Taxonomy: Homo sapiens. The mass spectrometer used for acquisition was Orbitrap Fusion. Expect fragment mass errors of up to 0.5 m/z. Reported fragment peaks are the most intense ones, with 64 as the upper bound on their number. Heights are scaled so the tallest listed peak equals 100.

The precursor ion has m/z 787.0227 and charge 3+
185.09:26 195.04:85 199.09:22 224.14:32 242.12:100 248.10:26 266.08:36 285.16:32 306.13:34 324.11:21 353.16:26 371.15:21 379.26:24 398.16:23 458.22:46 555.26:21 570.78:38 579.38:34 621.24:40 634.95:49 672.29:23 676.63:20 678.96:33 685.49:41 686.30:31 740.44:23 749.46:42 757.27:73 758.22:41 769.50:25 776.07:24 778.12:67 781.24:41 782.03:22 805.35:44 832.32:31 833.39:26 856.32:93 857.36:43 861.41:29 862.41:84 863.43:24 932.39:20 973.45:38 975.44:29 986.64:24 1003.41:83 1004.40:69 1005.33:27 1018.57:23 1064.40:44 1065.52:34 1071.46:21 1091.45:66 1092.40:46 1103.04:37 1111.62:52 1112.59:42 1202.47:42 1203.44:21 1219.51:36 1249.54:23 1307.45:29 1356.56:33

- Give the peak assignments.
  242.12 y2 +SK[Label:13C(6)15N(2)], 371.15 y3 +E, 458.22 y4 +S, 621.24 y5 +Y, 805.35 y7 +PS, 862.41 y8 +G, 1091.45 y10 +TQ, 1219.51 y11 +Q, 1356.56 y12 +H, 678.96 y12^2+, 1018.57 y19^2+, 1111.62 y21^2+ +GE, 195.04 b2 +HG, 324.11 b3 +E, 555.26 b6 +SGS, 757.27 b8 +MA, 379.26 b8^2+, 856.32 b9 +V, 1003.41 b10 +F, 570.78 b11^2+ +H, 634.95 b12^2+ +Q, 685.49 b13^2+ +T, 749.46 b14^2+ +Q, 778.12 b15^2+ +G, 1103.04 b21^2+, 353.16 y3-H2O, 306.13 b3-H2O, 740.44 b14-H2O^2+, 975.44 a10 or y18^2+, 781.24 p-H2O^3+, 758.22 b8 M+1, 857.36 b9 M+1, 863.43 y8 M+1, 1092.40 y10 M+1

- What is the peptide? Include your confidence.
  HGESGSMAVFHQTQGPSYSESK[Label:13C(6)15N(2)] - 99%

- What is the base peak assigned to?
  m/z 242.12 represents y2, namely the last 2 residues (SK), charge 1+.

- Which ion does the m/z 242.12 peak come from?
  At m/z 242.12 the ion is y2, which denotes the last 2 residues (SK), charge 1+.